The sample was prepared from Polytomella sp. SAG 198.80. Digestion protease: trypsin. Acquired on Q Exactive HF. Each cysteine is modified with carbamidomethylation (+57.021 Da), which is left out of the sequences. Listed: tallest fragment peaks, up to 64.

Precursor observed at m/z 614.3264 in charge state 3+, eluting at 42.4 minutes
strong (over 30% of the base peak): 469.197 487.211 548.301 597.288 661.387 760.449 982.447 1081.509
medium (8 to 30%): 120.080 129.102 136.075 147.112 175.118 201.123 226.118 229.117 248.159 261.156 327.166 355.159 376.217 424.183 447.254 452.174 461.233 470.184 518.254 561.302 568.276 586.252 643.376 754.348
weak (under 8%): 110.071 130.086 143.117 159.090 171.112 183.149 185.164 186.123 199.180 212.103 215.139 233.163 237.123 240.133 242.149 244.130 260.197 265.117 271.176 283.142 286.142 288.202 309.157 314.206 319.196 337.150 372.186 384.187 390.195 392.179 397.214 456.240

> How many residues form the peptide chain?
Length: 17 residues.

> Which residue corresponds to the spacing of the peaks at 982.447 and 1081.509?
Spacing 99.062 -> valine (V), residue mass 99.068.

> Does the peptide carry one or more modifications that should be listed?
No modification to report.

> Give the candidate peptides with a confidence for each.
1. DIYEKFDAVVLTAGATK: 99%

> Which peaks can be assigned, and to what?
  147.112 y1
  248.159 y2
  319.196 y3
  376.217 y4
  447.254 y5
  548.301 y6
  661.387 y7
  760.449 y8
  229.117 b2
  392.179 b3
  982.447 b8
  1081.509 b9
  129.102 y1-H2O
  130.086 y1-NH3
  643.376 y7-H2O
  201.123 a2
  143.117 int(AV-CO)
  171.112 int(AV)
  215.139 int(LT)
  314.206 int(VLT)
  568.276 int(YEKF)
  120.080 F immonium
  136.075 Y immonium

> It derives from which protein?
Glutamate synthase (PPAR00522_LOCUS19646, A0A7S0VFS1, Polytomella parva), residues 267 to 283; number of other genes with the same peptide: 1.

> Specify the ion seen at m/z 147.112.
m/z 147.112 is y1: the last residue (K), charge 1+.

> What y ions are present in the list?
y1, y2, y3, y4, y5, y6, y7 and y8.

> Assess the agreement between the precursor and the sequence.
With a calculated m/z of 614.3279, the error comes to -2.4 ppm.